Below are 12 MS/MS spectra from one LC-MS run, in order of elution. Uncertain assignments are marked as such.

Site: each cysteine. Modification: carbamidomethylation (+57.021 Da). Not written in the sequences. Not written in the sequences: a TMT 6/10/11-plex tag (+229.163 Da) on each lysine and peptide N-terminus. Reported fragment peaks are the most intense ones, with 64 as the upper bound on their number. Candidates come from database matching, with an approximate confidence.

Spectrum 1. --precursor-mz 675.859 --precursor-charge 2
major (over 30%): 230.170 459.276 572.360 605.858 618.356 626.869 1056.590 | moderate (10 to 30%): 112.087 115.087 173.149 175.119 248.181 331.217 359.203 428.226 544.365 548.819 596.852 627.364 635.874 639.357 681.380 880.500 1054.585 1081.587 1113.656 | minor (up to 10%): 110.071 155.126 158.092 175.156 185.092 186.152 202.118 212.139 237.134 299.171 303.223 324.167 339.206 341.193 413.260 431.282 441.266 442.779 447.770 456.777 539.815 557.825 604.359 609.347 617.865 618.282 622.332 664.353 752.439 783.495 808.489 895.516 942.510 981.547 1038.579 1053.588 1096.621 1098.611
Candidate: TQIPRS(+79.97)PSR
Conf.: 0.55
Close rivals: TQIPRSPS(+79.97)R (confidence 0.40)
Protein: Ras-related protein Rab-42 (RAB42, Q8N4Z0)
Position in protein: 201-209
Organism: Homo sapiens
Peak assignments under the best match: 572.360 -> b3, 459.276 -> b2, 626.869 -> prec-H3PO4++, 230.170 -> intact tag, 544.365 -> a3, 359.203 -> y3, 331.217 -> b1, 175.119 -> y1, 112.087 -> R-NH3 immonium, 428.226 -> y4-H3PO4, 681.380 -> y6-H3PO4, 413.260 -> b5++, 447.770 -> b6-H3PO4++, 303.223 -> a1, 539.815 -> b8-H3PO4++, 431.282 -> a2, 158.092 -> y1-NH3, 441.266 -> b2-H2O, 341.193 -> y3-H2O, 808.489 -> b5-NH3

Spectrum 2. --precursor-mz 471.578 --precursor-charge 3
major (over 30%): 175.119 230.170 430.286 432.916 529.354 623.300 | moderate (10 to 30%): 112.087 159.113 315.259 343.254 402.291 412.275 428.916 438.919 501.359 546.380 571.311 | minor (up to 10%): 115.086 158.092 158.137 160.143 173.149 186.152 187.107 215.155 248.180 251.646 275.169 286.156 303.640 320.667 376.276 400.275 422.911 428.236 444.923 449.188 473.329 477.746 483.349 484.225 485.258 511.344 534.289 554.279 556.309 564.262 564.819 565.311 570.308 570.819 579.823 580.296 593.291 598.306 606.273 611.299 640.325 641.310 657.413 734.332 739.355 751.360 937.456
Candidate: LSVQSS(+79.97)GNRR
Conf.: 0.95
Close rivals: LSVQS(+79.97)SGNRR (confidence 0.05)
Intensity explained: 59%
Protein: Exocyst complex component 1 (EXOC1, Q9NV70)
Position in protein: 477-486
Organism: Homo sapiens
Peak assignments under the best match: 430.286 -> b2, 175.119 -> y1, 529.354 -> b3, 230.170 -> intact tag, 343.254 -> b1, 501.359 -> a3, 412.275 -> b2-H2O, 112.087 -> R-NH3 immonium, 315.259 -> a1, 438.919 -> prec-H3PO4+++, 571.311 -> y5-H3PO4, 159.113 -> internal-SV-CO, 402.291 -> a2, 511.344 -> b3-H2O, 657.413 -> b4, 570.819 -> b9-H3PO4++, 251.646 -> y4++, 611.299 -> b9-NH3++, 286.156 -> y5-H3PO4++, 158.092 -> y1-NH3, 428.236 -> y3-NH3, 187.107 -> internal-SV, 485.258 -> y4-NH3

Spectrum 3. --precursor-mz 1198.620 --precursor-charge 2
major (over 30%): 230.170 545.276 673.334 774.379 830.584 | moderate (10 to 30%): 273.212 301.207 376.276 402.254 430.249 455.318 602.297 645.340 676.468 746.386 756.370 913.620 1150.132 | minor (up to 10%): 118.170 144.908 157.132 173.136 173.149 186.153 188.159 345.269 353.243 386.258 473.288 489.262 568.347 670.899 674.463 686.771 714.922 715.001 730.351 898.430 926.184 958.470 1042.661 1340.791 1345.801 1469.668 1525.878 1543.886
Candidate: AEDGATPSPSNET(+79.97)PKK
Conf.: 0.95
Intensity explained: 77%
Protein: Myristoylated alanine-rich C-kinase substrate (MARCKS, P29966)
Position in protein: 138-153
Organism: Homo sapiens
Peak assignments: 230.170 -> intact tag, 830.584 -> y3, 545.276 -> b3, 673.334 -> b5, 774.379 -> b6, 645.340 -> a5, 376.276 -> y1, 430.249 -> b2, 602.297 -> b4, 746.386 -> a6, 756.370 -> b6-H2O, 301.207 -> b1, 402.254 -> a2, 273.212 -> a1, 455.318 -> internal-PK, 913.620 -> y4-H3PO4, 958.470 -> b8, 1340.791 -> y8-H3PO4, 1042.661 -> y5-H3PO4, 670.899 -> y8-H3PO4++

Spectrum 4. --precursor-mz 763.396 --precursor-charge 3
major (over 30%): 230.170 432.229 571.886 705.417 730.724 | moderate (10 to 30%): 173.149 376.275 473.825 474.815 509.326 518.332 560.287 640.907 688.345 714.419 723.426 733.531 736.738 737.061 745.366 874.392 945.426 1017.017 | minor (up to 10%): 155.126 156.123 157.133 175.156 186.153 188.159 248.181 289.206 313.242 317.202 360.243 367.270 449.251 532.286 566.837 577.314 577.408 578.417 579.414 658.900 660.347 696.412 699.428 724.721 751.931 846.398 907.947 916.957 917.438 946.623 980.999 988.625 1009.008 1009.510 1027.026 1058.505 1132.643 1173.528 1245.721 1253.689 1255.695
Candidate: SDQQGEALDS(+79.97)SQKK
Conf.: 0.90
Close rivals: SDQQGEALDSS(+79.97)QKK (confidence 0.05)
Intensity explained: 42%
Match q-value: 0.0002
Protein: Leucine-rich repeat flightless-interacting protein 1 (LRRFIP1, Q32MZ4)
Position in protein: 555-568
Organism: Homo sapiens
Peak assignments under the best match: 230.170 -> intact tag, 432.229 -> b2, 376.275 -> y1, 723.426 -> y9-H3PO4++, 560.287 -> b3, 474.815 -> y4++, 509.326 -> y5-H3PO4++, 688.345 -> b4, 733.531 -> y2, 745.366 -> b5, 317.202 -> b1, 367.270 -> y2++, 660.347 -> a4, 658.900 -> y8-H3PO4++, 566.837 -> y6-H3PO4++, 751.931 -> y10-H3PO4++, 289.206 -> a1

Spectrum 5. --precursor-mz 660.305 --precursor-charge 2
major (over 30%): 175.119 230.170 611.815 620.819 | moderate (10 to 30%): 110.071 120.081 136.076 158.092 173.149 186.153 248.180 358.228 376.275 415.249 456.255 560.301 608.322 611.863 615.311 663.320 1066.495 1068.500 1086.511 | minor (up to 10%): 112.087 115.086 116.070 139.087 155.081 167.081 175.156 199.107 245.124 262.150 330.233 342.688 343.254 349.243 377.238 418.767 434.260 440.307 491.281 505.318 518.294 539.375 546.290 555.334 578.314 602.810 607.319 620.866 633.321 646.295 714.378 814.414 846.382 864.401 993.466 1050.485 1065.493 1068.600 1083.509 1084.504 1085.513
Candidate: QGMS(+79.97)PTFSR
Conf.: 0.95
Intensity explained: 36%
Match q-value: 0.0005
Protein: Actin-binding LIM protein 3 (ABLIM3, O94929)
Position in protein: 385-393
Organism: Homo sapiens
Peak assignments: 230.170 -> intact tag, 175.119 -> y1, 120.081 -> F immonium, 158.092 -> y1-NH3, 615.311 -> b4-H3PO4, 415.249 -> b2, 358.228 -> b1, 607.319 -> y5, 112.087 -> R-NH3 immonium, 330.233 -> a1, 546.290 -> b3, 245.124 -> y2-NH3, 864.401 -> y8-H3PO4, 262.150 -> y2, 518.294 -> a3

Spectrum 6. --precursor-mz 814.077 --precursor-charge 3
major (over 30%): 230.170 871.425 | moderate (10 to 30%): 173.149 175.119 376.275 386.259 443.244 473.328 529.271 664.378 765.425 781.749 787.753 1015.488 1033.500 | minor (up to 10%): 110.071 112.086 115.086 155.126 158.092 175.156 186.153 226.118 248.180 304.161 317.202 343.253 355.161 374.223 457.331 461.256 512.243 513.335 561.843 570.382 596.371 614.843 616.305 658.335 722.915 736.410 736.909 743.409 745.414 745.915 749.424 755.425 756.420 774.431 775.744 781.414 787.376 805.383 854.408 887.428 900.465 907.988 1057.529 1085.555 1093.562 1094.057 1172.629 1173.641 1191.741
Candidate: SGSS(+79.97)QELDVKPSASPQER
Conf.: 0.80
Close rivals: SGS(+79.97)SQELDVKPSASPQER (confidence 0.15)
Protein: Serine/arginine repetitive matrix protein 2 (SRRM2, Q9UQ35)
Position in protein: 1539-1556
Organism: Homo sapiens
Peak assignments under the best match: 230.170 -> intact tag, 871.425 -> y8, 175.119 -> y1, 781.749 -> prec-H3PO4+++ iso1, 664.378 -> y10++, 1015.488 -> b8-H3PO4, 443.244 -> b3-H2O, 529.271 -> y4, 736.909 -> b10-H3PO4++ iso1, 736.410 -> b10-H3PO4++, 512.243 -> y4-NH3, 317.202 -> b1, 781.414 -> prec-H3PO4+++, 658.335 -> b5-H3PO4, 374.223 -> b2, 787.376 -> b6-H3PO4, 614.843 -> y9++, 158.092 -> y1-NH3, 616.305 -> y5, 355.161 -> internal-PQE, 461.256 -> b3, 304.161 -> y2, 112.086 -> R-NH3 immonium, 900.465 -> b7-H3PO4

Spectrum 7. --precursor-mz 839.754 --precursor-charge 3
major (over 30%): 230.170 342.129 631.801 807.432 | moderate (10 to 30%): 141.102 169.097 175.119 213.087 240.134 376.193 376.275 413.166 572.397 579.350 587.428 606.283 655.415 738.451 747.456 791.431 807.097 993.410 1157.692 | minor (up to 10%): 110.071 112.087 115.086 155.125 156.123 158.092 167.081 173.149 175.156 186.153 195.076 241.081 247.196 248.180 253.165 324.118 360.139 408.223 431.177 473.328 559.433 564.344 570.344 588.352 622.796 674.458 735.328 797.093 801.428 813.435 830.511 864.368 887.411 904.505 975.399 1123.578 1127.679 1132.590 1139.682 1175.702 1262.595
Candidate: KSS(+79.97)SLVDIREEETEGGSR
Conf.: 0.45
Close rivals: KSSS(+79.97)LVDIREEETEGGSR (confidence 0.35); another sequence or form (confidence 0.20)
Protein: Alsin (ALS2, Q96Q42)
Position in protein: 463-480
Organism: Homo sapiens
Peak assignments under the best match: 631.801 -> y11++, 230.170 -> intact tag, 342.129 -> internal-EET-H2O, 807.432 -> prec-H3PO4+++ iso1, 376.193 -> y4, 1157.692 -> b7-H3PO4, 175.119 -> y1, 807.097 -> prec-H3PO4+++, 993.410 -> y9, 606.283 -> y6, 587.428 -> b1, 579.350 -> b7-H3PO4++, 735.328 -> y7, 158.092 -> y1-NH3, 360.139 -> internal-EET, 864.368 -> y8, 112.087 -> R-NH3 immonium, 622.796 -> y11-H2O++, 975.399 -> y9-H2O, 830.511 -> b4-H3PO4, 674.458 -> b2, 1262.595 -> y11, 559.433 -> a1

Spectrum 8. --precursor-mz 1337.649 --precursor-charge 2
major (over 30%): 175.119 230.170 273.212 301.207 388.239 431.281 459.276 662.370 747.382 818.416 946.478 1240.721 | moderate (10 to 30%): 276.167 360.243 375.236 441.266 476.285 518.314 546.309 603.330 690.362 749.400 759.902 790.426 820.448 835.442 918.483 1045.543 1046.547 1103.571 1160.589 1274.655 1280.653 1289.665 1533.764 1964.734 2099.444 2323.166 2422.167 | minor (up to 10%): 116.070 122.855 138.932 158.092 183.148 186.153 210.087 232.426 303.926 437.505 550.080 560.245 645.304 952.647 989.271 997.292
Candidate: ASASGSGAQVGGPISSGSS(+79.97)ASSVTVTR
Conf.: 0.30
Close rivals: ASASGSGAQVGGPIS(+79.97)SGSSASSVTVTR (confidence 0.20); ASASGSGAQVGGPISS(+79.97)GSSASSVTVTR (confidence 0.20); ASASGSGAQVGGPISSGS(+79.97)SASSVTVTR (confidence 0.20)
Protein: Prelamin-A/C (LMNA, P02545)
Position in protein: 598-624
Organism: Homo sapiens
Peak assignments under the best match: 230.170 -> intact tag, 388.239 -> b2, 946.478 -> b9, 301.207 -> b1, 818.416 -> b8, 175.119 -> y1, 459.276 -> b3, 747.382 -> b7, 431.281 -> a3, 273.212 -> a1, 662.370 -> a6, 546.309 -> b4, 690.362 -> b6, 276.167 -> y2, 518.314 -> a4, 918.483 -> a9, 1045.543 -> b10, 790.426 -> a8, 360.243 -> a2, 603.330 -> b5, 820.448 -> y8, 476.285 -> y4, 375.236 -> y3, 441.266 -> b3-H2O, 158.092 -> y1-NH3

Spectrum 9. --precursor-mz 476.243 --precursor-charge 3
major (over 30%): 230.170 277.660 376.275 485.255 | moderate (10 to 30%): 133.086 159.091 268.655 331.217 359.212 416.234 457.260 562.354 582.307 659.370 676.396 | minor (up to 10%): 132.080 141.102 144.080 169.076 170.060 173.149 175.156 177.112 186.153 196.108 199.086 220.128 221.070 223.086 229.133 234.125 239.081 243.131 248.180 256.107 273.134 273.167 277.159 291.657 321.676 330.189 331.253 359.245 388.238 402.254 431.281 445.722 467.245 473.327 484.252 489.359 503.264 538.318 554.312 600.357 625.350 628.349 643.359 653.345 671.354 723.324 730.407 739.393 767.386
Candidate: EGS(+79.97)PANWK
Conf.: 0.99
Intensity explained: 56%
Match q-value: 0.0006
Protein: Actin-like protein 6A (ACTL6A, O96019)
Position in protein: 231-238
Organism: Homo sapiens
Peak assignments: 485.255 -> b3-H3PO4, 376.275 -> y1, 230.170 -> intact tag, 562.354 -> y2, 159.091 -> W immonium, 359.212 -> b1, 582.307 -> b4-H3PO4, 457.260 -> y6-H3PO4++, 676.396 -> y3, 659.370 -> y3-NH3, 331.217 -> a1, 416.234 -> b2, 273.167 -> y2-NH3++, 653.345 -> b5-H3PO4, 730.407 -> y4-NH3, 767.386 -> b6-H3PO4, 388.238 -> a2, 330.189 -> y3-NH3++, 359.245 -> y1-NH3

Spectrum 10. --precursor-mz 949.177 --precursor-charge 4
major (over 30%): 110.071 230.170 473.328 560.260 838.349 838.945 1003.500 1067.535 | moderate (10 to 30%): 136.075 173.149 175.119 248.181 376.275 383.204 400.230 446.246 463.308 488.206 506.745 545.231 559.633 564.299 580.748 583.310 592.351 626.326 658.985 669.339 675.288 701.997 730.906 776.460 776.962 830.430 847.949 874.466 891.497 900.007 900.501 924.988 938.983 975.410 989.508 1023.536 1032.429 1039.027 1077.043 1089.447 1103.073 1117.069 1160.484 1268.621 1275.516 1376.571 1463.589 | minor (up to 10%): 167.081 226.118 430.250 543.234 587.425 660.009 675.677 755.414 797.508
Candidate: KGS(+79.97)TFRPMDTDAEEAGVSTDAGGHYDCPQR
Conf.: 0.70
Close rivals: KGST(+79.97)FRPMDTDAEEAGVSTDAGGHYDCPQR (confidence 0.30)
Protein: Discoidin, CUB and LCCL domain-containing protein 1 (DCBLD1, Q8N8Z6)
Position in protein: 554-583
Organism: Homo sapiens
Peak assignments under the best match: 560.260 -> y4, 230.170 -> intact tag, 110.071 -> H immonium, 838.349 -> y6, 1003.500 -> b14-H3PO4++, 838.945 -> b11-H3PO4++, 1067.535 -> b16-H3PO4++, 938.983 -> b13-H3PO4++, 1160.484 -> y10, 1089.447 -> y9, 730.906 -> b9-H3PO4++, 175.119 -> y1, 400.230 -> y3, 675.288 -> y5, 488.206 -> y7++, 1463.589 -> y13, 1039.027 -> b15-H3PO4++, 136.075 -> Y immonium, 874.466 -> b12-H3PO4++, 975.410 -> y7, 545.231 -> y9++, 580.748 -> y10++, 1275.516 -> y11, 658.985 -> b13+++, 1117.069 -> b17-H3PO4++, 1376.571 -> y12, 1032.429 -> y8, 383.204 -> y3-NH3, 1268.621 -> b20-H3PO4++, 701.997 -> b14+++, 226.118 -> internal-PQ, 543.234 -> y4-NH3, 587.425 -> b1

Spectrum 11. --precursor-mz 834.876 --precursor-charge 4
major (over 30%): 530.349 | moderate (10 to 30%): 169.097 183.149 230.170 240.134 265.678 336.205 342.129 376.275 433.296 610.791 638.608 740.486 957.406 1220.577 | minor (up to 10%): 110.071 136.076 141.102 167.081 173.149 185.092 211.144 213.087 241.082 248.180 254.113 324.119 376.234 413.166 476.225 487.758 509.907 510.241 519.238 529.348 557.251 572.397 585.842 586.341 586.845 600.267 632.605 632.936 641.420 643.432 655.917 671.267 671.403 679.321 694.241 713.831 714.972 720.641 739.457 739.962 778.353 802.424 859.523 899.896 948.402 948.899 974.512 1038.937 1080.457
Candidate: GRLDSSEMDHS(+79.97)ENEDYTM(+15.99)SSPLPGK
Conf.: 0.99
Intensity explained: 66%
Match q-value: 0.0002
Protein: Sister chromatid cohesion protein PDS5 homolog B (PDS5B, Q9NTI5)
Position in protein: 1172-1196
Organism: Homo sapiens
Peak assignments: 530.349 -> y3, 230.170 -> intact tag, 610.791 -> b9++, 376.275 -> y1, 433.296 -> y2, 740.486 -> y5, 265.678 -> y3++, 957.406 -> b15-H3PO4++, 183.149 -> internal-PL-CO, 1220.577 -> b9, 336.205 -> b4++, 671.403 -> b4, 136.076 -> Y immonium, 110.071 -> H immonium, 643.432 -> y4, 671.267 -> b15+++, 679.321 -> b10++, 487.758 -> b7++, 713.831 -> b11-H3PO4++, 778.353 -> b12-H3PO4++, 899.896 -> b14-H3PO4++, 211.144 -> internal-PL, 1038.937 -> b16-H3PO4++, 185.092 -> internal-SP, 974.512 -> b7, 167.081 -> internal-SP-H2O

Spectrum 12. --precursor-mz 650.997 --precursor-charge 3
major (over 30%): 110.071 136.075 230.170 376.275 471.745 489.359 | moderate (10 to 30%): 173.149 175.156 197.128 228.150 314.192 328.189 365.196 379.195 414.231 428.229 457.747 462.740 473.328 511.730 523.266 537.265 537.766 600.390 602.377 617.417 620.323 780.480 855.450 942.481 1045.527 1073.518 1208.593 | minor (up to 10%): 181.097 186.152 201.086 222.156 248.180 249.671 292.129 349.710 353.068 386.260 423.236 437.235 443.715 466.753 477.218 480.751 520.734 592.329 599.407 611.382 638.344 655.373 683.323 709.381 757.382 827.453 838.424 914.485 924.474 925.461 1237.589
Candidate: S(+79.97)RAEAESMYQIK
Conf.: 0.99
Intensity explained: 58%
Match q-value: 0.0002
Protein: Keratin, type II cytoskeletal 8 (KRT8, P05787)
Position in protein: 274-285
Organism: Homo sapiens
Peak assignments: 376.275 -> y1, 136.075 -> Y immonium, 230.170 -> intact tag, 489.359 -> y2, 471.745 -> b7-H3PO4++, 617.417 -> y3, 600.390 -> y3-NH3, 428.229 -> b6-H3PO4++, 328.189 -> b4-H3PO4++, 780.480 -> y4, 942.481 -> b7-H3PO4, 1073.518 -> b8-H3PO4, 537.766 -> b8-H3PO4++ iso1, 855.450 -> b6-H3PO4, 537.265 -> b8-H3PO4++, 228.150 -> b2-H3PO4++, 511.730 -> b7-H2O++, 292.129 -> internal-YQ, 655.373 -> b4-H3PO4, 520.734 -> b7++, 201.086 -> internal-AE, 477.218 -> b6++, 599.407 -> y3-H2O

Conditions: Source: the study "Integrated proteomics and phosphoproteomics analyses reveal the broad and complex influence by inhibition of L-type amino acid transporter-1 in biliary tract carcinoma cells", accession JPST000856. The sample under study is from Homo sapiens. The sample: strain: HuCCT1; material: biliary tract cancer cells; extract: IMAC phosphopeptide enrichment. Cleaved with trypsin. For these measurements the instrument was Q Exactive.